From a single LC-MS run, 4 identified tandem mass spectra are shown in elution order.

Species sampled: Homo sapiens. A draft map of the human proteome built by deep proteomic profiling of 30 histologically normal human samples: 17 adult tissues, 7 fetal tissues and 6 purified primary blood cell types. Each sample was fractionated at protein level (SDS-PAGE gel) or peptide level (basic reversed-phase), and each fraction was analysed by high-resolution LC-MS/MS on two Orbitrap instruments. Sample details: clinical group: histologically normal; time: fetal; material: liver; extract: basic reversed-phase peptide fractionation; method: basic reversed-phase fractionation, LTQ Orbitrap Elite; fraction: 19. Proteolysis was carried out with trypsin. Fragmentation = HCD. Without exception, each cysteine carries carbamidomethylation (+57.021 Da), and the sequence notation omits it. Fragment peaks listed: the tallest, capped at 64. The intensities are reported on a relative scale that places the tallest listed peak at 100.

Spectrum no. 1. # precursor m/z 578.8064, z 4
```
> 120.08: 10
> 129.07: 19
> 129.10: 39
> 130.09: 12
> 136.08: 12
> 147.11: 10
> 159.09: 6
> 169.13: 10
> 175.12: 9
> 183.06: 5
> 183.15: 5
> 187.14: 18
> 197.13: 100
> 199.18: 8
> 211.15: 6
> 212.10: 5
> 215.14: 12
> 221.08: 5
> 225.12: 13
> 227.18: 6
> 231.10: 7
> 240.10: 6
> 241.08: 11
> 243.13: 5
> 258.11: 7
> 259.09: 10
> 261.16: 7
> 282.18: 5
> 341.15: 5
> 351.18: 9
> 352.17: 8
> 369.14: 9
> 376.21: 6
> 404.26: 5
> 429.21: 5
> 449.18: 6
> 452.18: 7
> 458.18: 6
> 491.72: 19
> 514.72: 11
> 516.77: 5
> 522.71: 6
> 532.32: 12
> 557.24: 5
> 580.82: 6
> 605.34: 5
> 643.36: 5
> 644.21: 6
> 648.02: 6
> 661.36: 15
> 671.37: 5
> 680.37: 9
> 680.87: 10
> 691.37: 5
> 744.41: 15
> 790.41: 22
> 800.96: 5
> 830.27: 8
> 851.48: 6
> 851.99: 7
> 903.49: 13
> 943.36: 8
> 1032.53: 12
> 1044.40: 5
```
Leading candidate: [Gln->pyro-Glu]-QIEEQTIKAQKELEEQTRK
ID confidence: confident
Alternative assignments: none found
Mass error: -2.4 ppm
Observed mass: 2311.196 Da
Fragment matches: 129.10 is y1-H2O, 130.09 is y1-NH3, 147.11 is y1, 187.14 is int(TI-CO), 197.13 is a2, 215.14 is int(TI), 225.12 is b2, 231.10 is int(EE-CO), 240.10 is int(EQ-H2O), 241.08 is int(EE-H2O), 243.13 is int(IE), 258.11 is int(EQ), 259.09 is int(EE), 404.26 is y3, 516.77 is y8++, 532.32 is y4, 580.82 is y9++, 643.36 is y5-H2O, 661.36 is y5, 671.37 is y11-H2O++, 680.37 is y11++, 680.87 is y11++ isotope, 744.41 is y12++, 790.41 is y6, 800.96 is y13++, 851.48 is y14++, 851.99 is y14++ isotope, 903.49 is y7, 1032.53 is y8

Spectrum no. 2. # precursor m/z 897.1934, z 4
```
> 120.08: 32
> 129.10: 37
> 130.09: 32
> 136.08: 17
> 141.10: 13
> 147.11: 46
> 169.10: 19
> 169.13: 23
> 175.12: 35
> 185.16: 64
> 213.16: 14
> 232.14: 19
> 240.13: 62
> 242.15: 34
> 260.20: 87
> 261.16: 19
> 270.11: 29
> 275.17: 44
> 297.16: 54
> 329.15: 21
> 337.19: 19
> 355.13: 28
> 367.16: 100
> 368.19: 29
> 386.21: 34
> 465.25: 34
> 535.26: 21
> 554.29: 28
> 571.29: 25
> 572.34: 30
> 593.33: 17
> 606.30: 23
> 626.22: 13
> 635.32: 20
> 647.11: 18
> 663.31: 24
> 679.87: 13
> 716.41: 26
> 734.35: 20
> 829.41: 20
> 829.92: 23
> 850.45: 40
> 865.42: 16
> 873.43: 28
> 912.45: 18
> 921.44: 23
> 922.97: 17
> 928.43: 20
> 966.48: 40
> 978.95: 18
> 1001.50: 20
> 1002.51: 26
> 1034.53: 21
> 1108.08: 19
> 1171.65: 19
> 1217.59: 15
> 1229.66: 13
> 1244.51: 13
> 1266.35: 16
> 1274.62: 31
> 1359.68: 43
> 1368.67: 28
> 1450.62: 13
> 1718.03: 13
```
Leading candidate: GSLQPAPAQPPGDPAAQASVSN[Deamidated]GEDAGGGAGRELVDLK
ID confidence: probable
Alternative assignments: none found
Mass error: +2.8 ppm
Observed mass: 3584.744 Da
Fragment matches: 129.10 is y1-H2O, 130.09 is y1-NH3, 147.11 is y1, 240.13 is b3-H2O, 260.20 is y2, 270.11 is int(PGD), 297.16 is int(QPA), 337.19 is int(PAPA), 367.16 is int(PPGD), 368.19 is b4-H2O, 386.21 is b4, 465.25 is b5-H2O, 535.26 is int(PPGDPA), 554.29 is b6, 716.41 is y6, 829.92 is y17++, 850.45 is b9, 873.43 is y18++, 922.97 is y19++, 966.48 is y20++, 1171.65 is y12, 1359.68 is y29-H2O++, 1368.67 is y29++

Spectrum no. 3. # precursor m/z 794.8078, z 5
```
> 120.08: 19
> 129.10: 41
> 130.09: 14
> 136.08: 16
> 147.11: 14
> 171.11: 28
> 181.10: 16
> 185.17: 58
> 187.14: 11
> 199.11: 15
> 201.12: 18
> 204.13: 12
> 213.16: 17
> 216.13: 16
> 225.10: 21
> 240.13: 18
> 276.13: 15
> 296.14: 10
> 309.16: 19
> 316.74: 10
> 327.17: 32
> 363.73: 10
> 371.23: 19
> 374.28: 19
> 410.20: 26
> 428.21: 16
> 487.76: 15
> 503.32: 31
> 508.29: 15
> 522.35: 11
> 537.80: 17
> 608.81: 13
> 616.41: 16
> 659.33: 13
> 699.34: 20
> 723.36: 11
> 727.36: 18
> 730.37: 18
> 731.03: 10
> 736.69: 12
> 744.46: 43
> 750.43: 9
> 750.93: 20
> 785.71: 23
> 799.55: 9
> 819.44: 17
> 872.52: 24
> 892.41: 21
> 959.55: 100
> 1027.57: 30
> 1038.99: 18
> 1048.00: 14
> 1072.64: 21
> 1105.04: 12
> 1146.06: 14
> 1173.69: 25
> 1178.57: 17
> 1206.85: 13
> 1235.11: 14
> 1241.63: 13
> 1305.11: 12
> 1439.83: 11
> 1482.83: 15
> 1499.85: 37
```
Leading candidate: VISHAISEHVEDAGVHSGDATLMLPTQTISQGAIEKVK picked at isotope +1
ID confidence: probable
Alternative assignments: none found
Observed mass: 3969.003 Da (M+1 peak)
Fragment matches: 129.10 is y1-H2O, 130.09 is y1-NH3, 147.11 is y1, 171.11 is int(PT-CO), 181.10 is int(PT-H2O), 185.17 is a2, 199.11 is int(PT), 201.12 is int(IS), 213.16 is b2, 225.10 is int(SH), 296.14 is int(SHA), 309.16 is int(PTQ-H2O), 327.17 is int(PTQ), 363.73 is y7-H2O++, 371.23 is int(IEK), 374.28 is y3, 428.21 is int(PTQT), 487.76 is b9++, 503.32 is y4, 508.29 is b5, 616.41 is y5, 659.33 is b12++, 723.36 is b14++, 744.46 is y7, 750.43 is y14++, 750.93 is y14++ isotope, 819.44 is b8-H2O, 872.52 is y8, 959.55 is y9, 1048.00 is b21-H2O++, 1072.64 is y10, 1173.69 is y11, 1482.83 is y14-NH3, 1499.85 is y14

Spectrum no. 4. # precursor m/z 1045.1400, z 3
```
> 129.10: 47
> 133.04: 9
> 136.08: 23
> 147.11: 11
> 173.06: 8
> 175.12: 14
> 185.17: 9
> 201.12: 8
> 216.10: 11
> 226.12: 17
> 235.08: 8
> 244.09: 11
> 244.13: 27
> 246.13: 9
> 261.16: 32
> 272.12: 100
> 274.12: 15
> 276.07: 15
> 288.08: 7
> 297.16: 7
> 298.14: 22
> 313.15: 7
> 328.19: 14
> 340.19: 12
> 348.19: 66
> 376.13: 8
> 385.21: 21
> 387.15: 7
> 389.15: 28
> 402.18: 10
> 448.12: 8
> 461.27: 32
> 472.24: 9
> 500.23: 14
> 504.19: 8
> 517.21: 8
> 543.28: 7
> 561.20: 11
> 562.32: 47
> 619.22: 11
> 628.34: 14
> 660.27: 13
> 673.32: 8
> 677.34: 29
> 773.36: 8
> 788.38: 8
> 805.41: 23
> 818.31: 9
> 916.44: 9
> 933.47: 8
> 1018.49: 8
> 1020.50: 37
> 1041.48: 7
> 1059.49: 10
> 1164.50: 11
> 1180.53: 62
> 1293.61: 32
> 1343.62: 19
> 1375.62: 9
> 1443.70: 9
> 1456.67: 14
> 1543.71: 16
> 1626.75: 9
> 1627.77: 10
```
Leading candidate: GDVLDCLQDGEKIM[Oxidation]SYICSQQDTLSNK
ID confidence: confident
Alternative assignments: none found
Mass error: -2.2 ppm
Observed mass: 3132.398 Da
Fragment matches: 129.10 is y1-H2O, 133.04 is Imm-C(cam), 136.08 is Imm-Y, 147.11 is y1, 173.06 is b2, 201.12 is int(LS), 216.10 is int(SQ), 235.08 is int(M[Oxidation]S), 244.09 is int(QD), 244.13 is a3, 246.13 is int(CL-CO), 261.16 is y2, 272.12 is b3, 274.12 is int(CL), 276.07 is int(DC), 328.19 is int(DVL), 348.19 is y3, 376.13 is int(CSQ), 385.21 is b4, 389.15 is int(LDC), 402.18 is int(CLQ), 461.27 is y4, 472.24 is a5, 500.23 is b5, 504.19 is int(CSQQ), 517.21 is int(DCLQ), 562.32 is y5, 660.27 is b6, 677.34 is y6, 773.36 is b7, 788.38 is y7-NH3, 805.41 is y7, 916.44 is y8-NH3, 933.47 is y8, 1020.50 is y9, 1059.49 is y18++, 1180.53 is y10, 1293.61 is y11, 1456.67 is y12, 1543.71 is y13, 1626.75 is y14-CH4SO, 1627.77 is y14-CH4SO isotope